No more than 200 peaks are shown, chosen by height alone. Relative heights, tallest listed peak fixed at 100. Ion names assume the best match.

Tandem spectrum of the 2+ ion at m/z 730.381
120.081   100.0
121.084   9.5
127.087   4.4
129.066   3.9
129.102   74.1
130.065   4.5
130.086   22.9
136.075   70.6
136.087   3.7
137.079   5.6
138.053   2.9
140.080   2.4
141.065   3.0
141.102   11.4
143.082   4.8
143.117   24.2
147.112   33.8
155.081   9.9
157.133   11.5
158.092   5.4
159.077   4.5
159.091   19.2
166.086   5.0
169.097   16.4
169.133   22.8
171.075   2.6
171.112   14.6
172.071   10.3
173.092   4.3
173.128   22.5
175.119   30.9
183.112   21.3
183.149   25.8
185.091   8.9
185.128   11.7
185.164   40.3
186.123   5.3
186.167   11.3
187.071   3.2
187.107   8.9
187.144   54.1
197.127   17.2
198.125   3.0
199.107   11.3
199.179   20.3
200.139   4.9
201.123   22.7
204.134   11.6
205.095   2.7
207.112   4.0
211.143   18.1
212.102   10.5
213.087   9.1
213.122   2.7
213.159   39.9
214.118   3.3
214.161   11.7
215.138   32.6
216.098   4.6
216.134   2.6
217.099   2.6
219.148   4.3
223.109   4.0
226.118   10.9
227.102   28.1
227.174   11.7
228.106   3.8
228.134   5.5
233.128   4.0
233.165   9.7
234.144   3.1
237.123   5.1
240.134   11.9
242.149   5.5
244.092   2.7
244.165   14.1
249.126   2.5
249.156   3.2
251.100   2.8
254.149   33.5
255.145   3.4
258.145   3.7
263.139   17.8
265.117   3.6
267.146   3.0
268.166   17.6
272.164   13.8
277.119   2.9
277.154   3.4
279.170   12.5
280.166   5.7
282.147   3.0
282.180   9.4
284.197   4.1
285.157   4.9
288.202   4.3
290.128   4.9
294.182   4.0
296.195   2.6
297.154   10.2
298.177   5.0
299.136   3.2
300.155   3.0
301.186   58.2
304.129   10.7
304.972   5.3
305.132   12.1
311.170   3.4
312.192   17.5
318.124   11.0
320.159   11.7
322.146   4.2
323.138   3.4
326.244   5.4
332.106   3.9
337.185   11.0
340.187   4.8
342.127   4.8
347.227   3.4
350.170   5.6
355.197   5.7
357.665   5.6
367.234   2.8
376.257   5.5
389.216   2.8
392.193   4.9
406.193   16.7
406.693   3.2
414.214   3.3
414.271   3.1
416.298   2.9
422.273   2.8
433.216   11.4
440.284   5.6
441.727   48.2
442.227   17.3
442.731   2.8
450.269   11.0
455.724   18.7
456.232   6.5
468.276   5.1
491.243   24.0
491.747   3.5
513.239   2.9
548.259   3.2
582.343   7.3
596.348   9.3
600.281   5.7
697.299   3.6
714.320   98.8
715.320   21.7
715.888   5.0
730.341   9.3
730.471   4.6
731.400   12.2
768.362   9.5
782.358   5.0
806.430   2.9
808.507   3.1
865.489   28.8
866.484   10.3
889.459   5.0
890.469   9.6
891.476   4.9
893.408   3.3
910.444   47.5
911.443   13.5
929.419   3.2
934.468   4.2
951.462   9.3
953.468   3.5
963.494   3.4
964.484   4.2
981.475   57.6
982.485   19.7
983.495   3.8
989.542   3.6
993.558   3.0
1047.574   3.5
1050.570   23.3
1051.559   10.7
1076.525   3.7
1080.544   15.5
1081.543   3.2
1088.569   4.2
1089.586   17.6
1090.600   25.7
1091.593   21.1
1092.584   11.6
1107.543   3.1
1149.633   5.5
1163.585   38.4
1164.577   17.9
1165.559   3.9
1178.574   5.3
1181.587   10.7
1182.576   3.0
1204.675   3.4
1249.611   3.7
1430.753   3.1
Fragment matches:
- 166.09: y1 +F
- 279.17: y2 +I
- 186.12: b2 +KG
- 600.28: b6
- 714.32: b7 +N
- 357.67: b7²⁺
- 406.19: b8²⁺ +P
- 910.44: b9 +V
- 455.72: b9²⁺
- 981.48: b10 +A
- 491.24: b10²⁺
- 1080.54: b11 +V
- 1181.59: b12 +T
- 169.10: b2-NH3
- 697.30: b7-NH3
- 893.41: b9-NH3
- 1163.59: b12-H2O
- 212.10: int. GPG
- 268.17: int. PVA
- 311.17: int. NPV
- 367.23: int. PVAV
- 120.08: imm(F)
- 121.08: imm(F) iso1
- 406.69: b8²⁺ iso1
- 491.75: b10²⁺ iso1
- 715.32: b7 iso1
- 911.44: b9 iso1
- 982.49: b10 iso1
- 983.50: b10 iso2
- 1081.54: b11 iso1
Candidates:
1. KGPGMENPVAVTIF (confidence 0.99)
Theoretical neutral mass: 1458.7541 Da
Explained intensity: 25%
Cleavages seen: 9 of 13
Observed mass: 1458.747 Da
Termini: one end was not made by the enzyme

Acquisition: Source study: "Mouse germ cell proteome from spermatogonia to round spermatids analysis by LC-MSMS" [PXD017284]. Source organism: Mus musculus. Conditions of this sample: material: male germ cells; fraction: fraction 4. The protease used was trypsin. The instrument was Q Exactive HF, and the fragmentation method was HCD.